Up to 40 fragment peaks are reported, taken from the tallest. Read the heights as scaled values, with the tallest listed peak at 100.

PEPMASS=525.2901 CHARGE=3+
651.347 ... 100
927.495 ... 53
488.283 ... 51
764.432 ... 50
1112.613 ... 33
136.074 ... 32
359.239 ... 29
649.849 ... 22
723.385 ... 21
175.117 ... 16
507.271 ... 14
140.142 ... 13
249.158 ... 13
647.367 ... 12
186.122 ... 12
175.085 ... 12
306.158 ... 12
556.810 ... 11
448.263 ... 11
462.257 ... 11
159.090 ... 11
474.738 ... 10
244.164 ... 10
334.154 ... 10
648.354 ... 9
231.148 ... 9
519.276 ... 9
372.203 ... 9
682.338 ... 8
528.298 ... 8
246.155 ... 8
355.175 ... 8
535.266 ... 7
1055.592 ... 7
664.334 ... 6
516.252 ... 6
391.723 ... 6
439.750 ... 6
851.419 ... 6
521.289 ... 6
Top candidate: KFWGKYLYEIAR (almost certain)
Modified residues: none | Calculated mass: 1572.8453 Da | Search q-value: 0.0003 | From protein: Albumin (ALB, P02769) | Precursor neutral mass: 1572.848 Da | Residues the ladder does not order: none
Labelled peaks: 136.074 imm Y; 159.090 imm W; 175.117 y1; 186.122 internal GK; 246.155 y2; 334.154 internal FW; 359.239 y3; 372.203 internal WGK; 462.257 b3; 488.283 y4; 519.276 b4; 528.298 y8^2; 535.266 internal WGKY; 556.810 y9^2; 647.367 b5; 649.849 y10^2; 651.347 y5; 723.385 y11^2; 764.432 y6; 927.495 y7; 1055.592 y8; 1112.613 y9

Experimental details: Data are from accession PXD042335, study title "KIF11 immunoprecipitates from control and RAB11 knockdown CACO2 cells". Taxonomy: Homo sapiens. The protease here was trypsin. For these measurements the instrument was Q Exactive HF and fragmentation was done by HCD.